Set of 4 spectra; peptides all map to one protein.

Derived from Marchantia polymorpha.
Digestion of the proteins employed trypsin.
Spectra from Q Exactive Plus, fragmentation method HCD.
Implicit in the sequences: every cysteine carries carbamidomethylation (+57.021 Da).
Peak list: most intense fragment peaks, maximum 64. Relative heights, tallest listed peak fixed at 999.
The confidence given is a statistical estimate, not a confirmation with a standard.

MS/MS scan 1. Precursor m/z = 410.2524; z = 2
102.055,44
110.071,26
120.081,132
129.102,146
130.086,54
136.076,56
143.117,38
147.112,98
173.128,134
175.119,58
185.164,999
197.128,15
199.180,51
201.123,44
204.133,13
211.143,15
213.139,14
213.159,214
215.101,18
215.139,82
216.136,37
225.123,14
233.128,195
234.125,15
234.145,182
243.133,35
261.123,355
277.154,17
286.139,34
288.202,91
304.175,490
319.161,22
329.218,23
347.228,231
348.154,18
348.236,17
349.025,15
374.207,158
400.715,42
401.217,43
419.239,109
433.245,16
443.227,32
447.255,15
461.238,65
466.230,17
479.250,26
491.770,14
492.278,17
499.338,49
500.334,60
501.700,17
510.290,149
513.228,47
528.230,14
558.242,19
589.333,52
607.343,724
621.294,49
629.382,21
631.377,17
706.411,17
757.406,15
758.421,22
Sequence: LVPYLSK, 99%
Fragment annotation:
102.055,44 "?"
110.071,26 "?"
120.081,132 "?"
129.102,146 "y1-H2O"
130.086,54 "y1-NH3"
136.076,56 "Y immonium"
143.117,38 "?"
147.112,98 "y1"
173.128,134 "LS-CO internal"
175.119,58 "?"
185.164,999 "a2"
197.128,15 "VP internal"
199.180,51 "?"
201.123,44 "LS internal"
204.133,13 "?"
211.143,15 "?"
213.139,14 "?"
213.159,214 "b2"
215.101,18 "?"
215.139,82 "?"
216.136,37 "y2-H2O"
225.123,14 "?"
233.128,195 "PY-CO internal"
234.125,15 "?"
234.145,182 "y2"
243.133,35 "?"
261.123,355 "PY internal"
277.154,17 "YL internal"
286.139,34 "?"
288.202,91 "?"
304.175,490 "y5++"
319.161,22 "?"
329.218,23 "y3-H2O"
347.228,231 "y3"
348.154,18 "?"
348.236,17 "?"
349.025,15 "?"
374.207,158 "PYL internal"
400.715,42 "?"
401.217,43 "?"
419.239,109 "?"
433.245,16 "?"
443.227,32 "?"
447.255,15 "?"
461.238,65 "PYLS internal"
466.230,17 "?"
479.250,26 "?"
491.770,14 "?"
492.278,17 "y4-H2O"
499.338,49 "?"
500.334,60 "?"
501.700,17 "?"
510.290,149 "y4"
513.228,47 "?"
528.230,14 "?"
558.242,19 "?"
589.333,52 "y5-H2O"
607.343,724 "y5"
621.294,49 "?"
629.382,21 "?"
631.377,17 "?"
706.411,17 "y6"
757.406,15 "?"
758.421,22 "?"

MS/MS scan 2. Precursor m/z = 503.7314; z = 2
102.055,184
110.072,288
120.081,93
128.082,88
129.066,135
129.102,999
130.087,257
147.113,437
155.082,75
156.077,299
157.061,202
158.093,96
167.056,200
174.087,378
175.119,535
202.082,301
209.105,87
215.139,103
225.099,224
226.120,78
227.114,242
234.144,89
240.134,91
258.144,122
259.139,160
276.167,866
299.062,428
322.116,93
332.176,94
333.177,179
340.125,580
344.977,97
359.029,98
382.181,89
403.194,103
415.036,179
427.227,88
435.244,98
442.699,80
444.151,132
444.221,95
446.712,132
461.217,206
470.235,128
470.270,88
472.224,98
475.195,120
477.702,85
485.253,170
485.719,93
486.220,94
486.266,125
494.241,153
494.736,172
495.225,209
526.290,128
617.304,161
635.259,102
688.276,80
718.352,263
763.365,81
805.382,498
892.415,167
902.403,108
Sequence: NSSTFHADK, 99%
Fragment annotation:
102.055,184 "?"
110.072,288 "H immonium"
120.081,93 "F immonium"
128.082,88 "?"
129.066,135 "?"
129.102,999 "y1-H2O"
130.087,257 "y1-NH3"
147.113,437 "y1"
155.082,75 "?"
156.077,299 "?"
157.061,202 "?"
158.093,96 "?"
167.056,200 "?"
174.087,378 "a2"
175.119,535 "?"
202.082,301 "b2"
209.105,87 "?"
215.139,103 "?"
225.099,224 "?"
226.120,78 "?"
227.114,242 "?"
234.144,89 "?"
240.134,91 "?"
258.144,122 "?"
259.139,160 "?"
276.167,866 "?"
299.062,428 "?"
322.116,93 "?"
332.176,94 "?"
333.177,179 "y3"
340.125,580 "?"
344.977,97 "?"
359.029,98 "?"
382.181,89 "?"
403.194,103 "y7++"
415.036,179 "?"
427.227,88 "?"
435.244,98 "?"
442.699,80 "?"
444.151,132 "?"
444.221,95 "?"
446.712,132 "y8++"
461.217,206 "?"
470.235,128 "y4"
470.270,88 "?"
472.224,98 "?"
475.195,120 "?"
477.702,85 "?"
485.253,170 "?"
485.719,93 "?"
486.220,94 "?"
486.266,125 "?"
494.241,153 "?"
494.736,172 "?"
495.225,209 "?"
526.290,128 "?"
617.304,161 "y5"
635.259,102 "?"
688.276,80 "?"
718.352,263 "y6"
763.365,81 "?"
805.382,498 "y7"
892.415,167 "y8"
902.403,108 "?"

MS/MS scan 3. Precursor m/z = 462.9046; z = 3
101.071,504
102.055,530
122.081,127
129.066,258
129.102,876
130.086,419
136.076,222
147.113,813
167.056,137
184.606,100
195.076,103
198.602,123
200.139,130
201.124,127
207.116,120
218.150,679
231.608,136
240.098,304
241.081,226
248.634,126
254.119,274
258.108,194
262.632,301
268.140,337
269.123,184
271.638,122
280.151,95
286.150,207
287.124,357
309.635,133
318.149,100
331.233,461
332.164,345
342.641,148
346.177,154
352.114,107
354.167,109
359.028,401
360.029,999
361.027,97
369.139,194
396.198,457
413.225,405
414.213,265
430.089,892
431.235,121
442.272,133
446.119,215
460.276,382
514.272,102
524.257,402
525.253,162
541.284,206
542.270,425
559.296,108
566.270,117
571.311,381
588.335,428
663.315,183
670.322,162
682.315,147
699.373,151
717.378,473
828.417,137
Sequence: ERQQQEQELAK, 99%
Fragment annotation:
101.071,504 "Q immonium"
102.055,530 "a1"
122.081,127 "?"
129.066,258 "?"
129.102,876 "y1-H2O"
130.086,419 "y1-NH3"
136.076,222 "?"
147.113,813 "y1"
167.056,137 "?"
184.606,100 "?"
195.076,103 "?"
198.602,123 "b3-H2O++"
200.139,130 "y2-H2O"
201.124,127 "y2-NH3"
207.116,120 "?"
218.150,679 "y2"
231.608,136 "?"
240.098,304 "QE-H2O internal"
241.081,226 "?"
248.634,126 "?"
254.119,274 "?"
258.108,194 "QE internal"
262.632,301 "b4-H2O++"
268.140,337 "b2-H2O"
269.123,184 "b2-NH3"
271.638,122 "b4++"
280.151,95 "?"
286.150,207 "b2"
287.124,357 "?"
309.635,133 "?"
318.149,100 "?"
331.233,461 "y3"
332.164,345 "?"
342.641,148 "?"
346.177,154 "?"
352.114,107 "?"
354.167,109 "?"
359.028,401 "?"
360.029,999 "?"
361.027,97 "?"
369.139,194 "?"
396.198,457 "b3-H2O"
413.225,405 "RQQ internal"
414.213,265 "b3"
430.089,892 "?"
431.235,121 "?"
442.272,133 "?"
446.119,215 "?"
460.276,382 "y4"
514.272,102 "a4"
524.257,402 "b4-H2O"
525.253,162 "?"
541.284,206 "RQQQ internal"
542.270,425 "b4"
559.296,108 "?"
566.270,117 "?"
571.311,381 "y5-NH3"
588.335,428 "y5"
663.315,183 "?"
670.322,162 "b5"
682.315,147 "?"
699.373,151 "y6-H2O"
717.378,473 "y6"
828.417,137 "y7-NH3"

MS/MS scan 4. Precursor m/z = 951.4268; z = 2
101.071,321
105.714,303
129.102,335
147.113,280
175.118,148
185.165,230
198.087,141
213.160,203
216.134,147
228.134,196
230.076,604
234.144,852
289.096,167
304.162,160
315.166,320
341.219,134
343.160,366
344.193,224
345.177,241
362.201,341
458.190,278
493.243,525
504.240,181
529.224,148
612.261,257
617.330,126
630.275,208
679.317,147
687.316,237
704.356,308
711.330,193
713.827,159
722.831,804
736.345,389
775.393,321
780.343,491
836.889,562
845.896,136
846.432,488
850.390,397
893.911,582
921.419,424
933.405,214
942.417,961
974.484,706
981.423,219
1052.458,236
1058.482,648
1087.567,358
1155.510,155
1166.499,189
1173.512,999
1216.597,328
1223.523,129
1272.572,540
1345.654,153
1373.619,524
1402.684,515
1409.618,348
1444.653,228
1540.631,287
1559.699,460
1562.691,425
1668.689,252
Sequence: DGGIDATVDHANGWMQSK, 99%
Fragment annotation:
101.071,321 "Q immonium"
105.714,303 "?"
129.102,335 "y1-H2O"
147.113,280 "y1"
175.118,148 "?"
185.165,230 "?"
198.087,141 "?"
213.160,203 "?"
216.134,147 "y2-H2O"
228.134,196 "GGI internal"
230.076,604 "b3"
234.144,852 "y2"
289.096,167 "?"
304.162,160 "?"
315.166,320 "a4"
341.219,134 "?"
343.160,366 "b4"
344.193,224 "y3-H2O"
345.177,241 "y3-NH3"
362.201,341 "y3"
458.190,278 "b5"
493.243,525 "y4"
504.240,181 "?"
529.224,148 "b6"
612.261,257 "b13++"
617.330,126 "?"
630.275,208 "b7"
679.317,147 "y5"
687.316,237 "y12++"
704.356,308 "?"
711.330,193 "b8-H2O"
713.827,159 "y13-H2O++"
722.831,804 "y13++"
736.345,389 "y6"
775.393,321 "?"
780.343,491 "y14++"
836.889,562 "y15++"
845.896,136 "?"
846.432,488 "?"
850.390,397 "y7"
893.911,582 "y17++"
921.419,424 "y8"
933.405,214 "?"
942.417,961 "parent-H2O++"
974.484,706 "?"
981.423,219 "b10"
1052.458,236 "b11"
1058.482,648 "y9"
1087.567,358 "?"
1155.510,155 "y10-H2O"
1166.499,189 "b12"
1173.512,999 "y10"
1216.597,328 "?"
1223.523,129 "b13"
1272.572,540 "y11"
1345.654,153 "?"
1373.619,524 "y12"
1402.684,515 "?"
1409.618,348 "b14"
1444.653,228 "y13"
1540.631,287 "b15"
1559.699,460 "y14"
1562.691,425 "?"
1668.689,252 "b16"

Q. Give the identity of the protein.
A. PCI domain-containing protein (AXG93_4170s1120, A0A176VMY3).

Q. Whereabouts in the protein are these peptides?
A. LVPYLSK (502-508), NSSTFHADK (755-763), DGGIDATVDHANGWMQSK (820-837), ERQQQEQELAK (889-899).

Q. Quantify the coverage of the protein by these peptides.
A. Out of 909 residues, 45; that is 5%.